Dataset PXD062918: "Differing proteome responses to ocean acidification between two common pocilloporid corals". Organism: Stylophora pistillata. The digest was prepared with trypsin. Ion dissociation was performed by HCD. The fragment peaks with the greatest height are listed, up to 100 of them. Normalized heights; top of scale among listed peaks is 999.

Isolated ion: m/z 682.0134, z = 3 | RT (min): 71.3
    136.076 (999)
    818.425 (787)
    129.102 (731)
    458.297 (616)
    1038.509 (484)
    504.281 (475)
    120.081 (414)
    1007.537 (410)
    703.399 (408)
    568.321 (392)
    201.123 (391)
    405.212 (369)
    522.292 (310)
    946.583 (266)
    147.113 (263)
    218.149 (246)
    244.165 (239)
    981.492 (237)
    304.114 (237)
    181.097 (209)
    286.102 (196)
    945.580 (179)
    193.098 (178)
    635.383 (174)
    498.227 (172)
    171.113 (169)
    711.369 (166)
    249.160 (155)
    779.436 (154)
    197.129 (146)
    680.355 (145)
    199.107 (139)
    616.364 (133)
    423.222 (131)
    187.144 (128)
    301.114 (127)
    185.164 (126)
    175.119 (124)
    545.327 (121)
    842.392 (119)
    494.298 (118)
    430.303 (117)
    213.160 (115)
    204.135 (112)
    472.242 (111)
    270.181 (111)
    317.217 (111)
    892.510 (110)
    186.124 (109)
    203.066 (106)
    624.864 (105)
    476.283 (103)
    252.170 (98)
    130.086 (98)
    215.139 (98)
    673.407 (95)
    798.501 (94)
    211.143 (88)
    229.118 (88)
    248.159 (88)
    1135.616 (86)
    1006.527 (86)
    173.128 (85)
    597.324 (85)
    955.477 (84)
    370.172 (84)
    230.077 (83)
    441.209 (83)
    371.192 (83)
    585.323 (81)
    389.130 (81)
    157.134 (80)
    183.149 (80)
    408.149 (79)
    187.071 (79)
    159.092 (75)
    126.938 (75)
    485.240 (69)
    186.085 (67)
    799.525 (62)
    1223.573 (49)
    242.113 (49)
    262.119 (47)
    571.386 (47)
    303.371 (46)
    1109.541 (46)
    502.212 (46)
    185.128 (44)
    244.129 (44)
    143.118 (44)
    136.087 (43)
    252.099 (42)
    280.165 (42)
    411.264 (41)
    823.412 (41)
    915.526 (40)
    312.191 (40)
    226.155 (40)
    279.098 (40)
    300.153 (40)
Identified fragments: immonium Y = 136.076 | y8 = 818.425 | y1-H2O = 129.102 | y10 = 1038.509 | b5-H2O = 504.281 | y7 = 703.399 | y2-NH3 = 201.123 | b4-H2O = 405.212 | b5 = 522.292 | y1 = 147.113 | y2 = 218.149 | y9 = 981.492 | b6 = 635.383 | a2 = 197.129 | y6 = 616.364 | b4 = 423.222 | internal ADN = 301.114 | y5 = 545.327 | a5 = 494.298 | y4 = 430.303 | y3 = 317.217 | y1-NH3 = 130.086 | b10 = 1006.527 | internal PTVIAD = 597.324 | internal DSAD = 389.130 | y12 = 1223.573 | y11 = 1109.541 | internal LPT = 312.191 | internal IAD = 300.153
Proposed sequence: [-17.0265]-QLPTVIADNAGYDSADLVAK
Probability: 99%
Chemical formula: C90H142N22O32 | Calculated mass: 2043.0161 Da | Precursor mass error: +1.1 ppm | Intensity explained: 46% | Protein's organism: Stylophora pistillata | Neutral mass: 2043.018 Da
Probable second peptide in the scan: DIKDLVSFIEGK/2 at m/z 682.38, with y2 = 204.135 | b2 = 229.118 | b4 = 472.242 | b5 = 585.323 | y8 = 892.510 | y9 = 1007.537